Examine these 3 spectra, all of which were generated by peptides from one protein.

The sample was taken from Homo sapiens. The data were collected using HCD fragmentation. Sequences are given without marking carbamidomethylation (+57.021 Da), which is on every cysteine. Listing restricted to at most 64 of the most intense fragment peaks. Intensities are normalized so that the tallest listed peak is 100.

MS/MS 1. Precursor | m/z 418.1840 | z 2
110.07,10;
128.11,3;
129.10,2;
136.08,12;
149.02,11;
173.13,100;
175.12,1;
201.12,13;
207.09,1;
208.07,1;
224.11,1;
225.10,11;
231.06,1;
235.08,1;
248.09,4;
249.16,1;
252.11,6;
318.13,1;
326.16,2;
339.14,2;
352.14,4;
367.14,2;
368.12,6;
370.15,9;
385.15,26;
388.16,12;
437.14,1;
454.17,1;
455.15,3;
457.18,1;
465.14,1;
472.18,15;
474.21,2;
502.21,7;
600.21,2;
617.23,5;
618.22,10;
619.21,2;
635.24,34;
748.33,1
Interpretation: SLYSHND
ID confidence: 99%
Runners-up: none close
Assigned peaks:
* 248.09 = y2
* 385.15 = y3
* 472.18 = y4
* 635.24 = y5
* 318.13 = y5++
* 748.33 = y6
* 201.12 = b2
* 231.06 = y2-NH3
* 367.14 = y3-H2O
* 368.12 = y3-NH3
* 454.17 = y4-H2O
* 455.15 = y4-NH3
* 617.23 = y5-H2O
* 618.22 = y5-NH3
* 173.13 = a2
* 207.09 = int SH-H2O
* 224.11 = int HN-CO
* 225.10 = int SH
* 252.11 = int HN
* 339.14 = int SHN
* 370.15 = int YSH-H2O
* 388.16 = int YSH
* 502.21 = int YSHN
* 110.07 = immonium H
* 136.08 = immonium Y

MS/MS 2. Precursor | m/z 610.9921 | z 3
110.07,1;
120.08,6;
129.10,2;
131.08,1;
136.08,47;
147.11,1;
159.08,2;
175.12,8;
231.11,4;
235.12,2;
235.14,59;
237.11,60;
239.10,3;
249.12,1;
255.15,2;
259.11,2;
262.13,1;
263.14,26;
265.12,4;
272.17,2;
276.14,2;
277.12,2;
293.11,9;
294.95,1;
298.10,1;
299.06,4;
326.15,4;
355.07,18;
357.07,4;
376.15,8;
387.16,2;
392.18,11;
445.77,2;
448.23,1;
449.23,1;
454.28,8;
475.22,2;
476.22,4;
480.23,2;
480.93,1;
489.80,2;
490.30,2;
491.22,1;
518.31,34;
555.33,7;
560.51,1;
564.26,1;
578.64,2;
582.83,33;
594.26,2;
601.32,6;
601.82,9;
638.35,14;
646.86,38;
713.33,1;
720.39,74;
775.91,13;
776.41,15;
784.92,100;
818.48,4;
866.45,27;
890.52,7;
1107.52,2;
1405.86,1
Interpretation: VYEFQEGAPVRPVSPR
ID confidence: 99%
Runners-up: none close
Assigned peaks:
* 175.12 = y1
* 272.17 = y2
* 555.33 = y5
* 454.28 = y8++
* 489.80 = y9++
* 518.31 = y10++
* 582.83 = y11++
* 646.86 = y12++
* 720.39 = y13++
* 784.92 = y14++
* 866.45 = y15++
* 263.14 = b2
* 392.18 = b3
* 255.15 = y2-NH3
* 890.52 = y8-NH3
* 445.77 = y8-NH3++
* 638.35 = y12-NH3++
* 775.91 = y14-H2O++
* 776.41 = y14-NH3++
* 235.14 = a2
* 249.12 = int EF-CO
* 259.11 = int EF-H2O
* 265.12 = int YE-CO
* 276.14 = int FQ
* 277.12 = int EF
* 293.11 = int YE
* 120.08 = immonium F
* 136.08 = immonium Y
* 490.30 = y9++ M+1

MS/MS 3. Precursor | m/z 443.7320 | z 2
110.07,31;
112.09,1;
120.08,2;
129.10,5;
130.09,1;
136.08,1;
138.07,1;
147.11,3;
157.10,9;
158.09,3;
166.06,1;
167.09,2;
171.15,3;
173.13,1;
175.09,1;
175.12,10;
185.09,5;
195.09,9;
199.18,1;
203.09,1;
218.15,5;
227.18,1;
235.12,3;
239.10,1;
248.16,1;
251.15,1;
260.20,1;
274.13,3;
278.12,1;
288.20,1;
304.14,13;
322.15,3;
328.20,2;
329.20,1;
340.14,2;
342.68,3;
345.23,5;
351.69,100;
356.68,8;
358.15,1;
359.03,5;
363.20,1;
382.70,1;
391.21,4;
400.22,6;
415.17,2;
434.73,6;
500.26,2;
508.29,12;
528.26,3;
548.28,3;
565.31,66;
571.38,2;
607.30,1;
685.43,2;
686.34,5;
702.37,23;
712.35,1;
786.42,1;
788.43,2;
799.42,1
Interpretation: SPHGYGIR
ID confidence: 99%
Runners-up: none close
Assigned peaks:
* 175.12 = y1
* 288.20 = y2
* 345.23 = y3
* 508.29 = y4
* 565.31 = y5
* 702.37 = y6
* 351.69 = y6++
* 799.42 = y7
* 400.22 = y7++
* 185.09 = b2
* 322.15 = b3
* 712.35 = b7
* 158.09 = y1-NH3
* 328.20 = y3-NH3
* 548.28 = y5-NH3
* 304.14 = b3-H2O
* 157.10 = a2
* 434.73 = parent-H2O++
* 167.09 = int HG-CO
* 195.09 = int HG
* 235.12 = int PH
* 278.12 = int GYG
* 358.15 = int HGY
* 415.17 = int HGYG
* 110.07 = immonium H
* 112.09 = immonium R-NH3
* 136.08 = immonium Y

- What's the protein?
  DDB1- and CUL4-associated factor 10 (DCAF10, Q5QP82).

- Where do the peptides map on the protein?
  VYEFQEGAPVRPVSPR (441-456), SPHGYGIR (489-496), SLYSHND (523-529).

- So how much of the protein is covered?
  6% of the protein: 31 of 559 residues.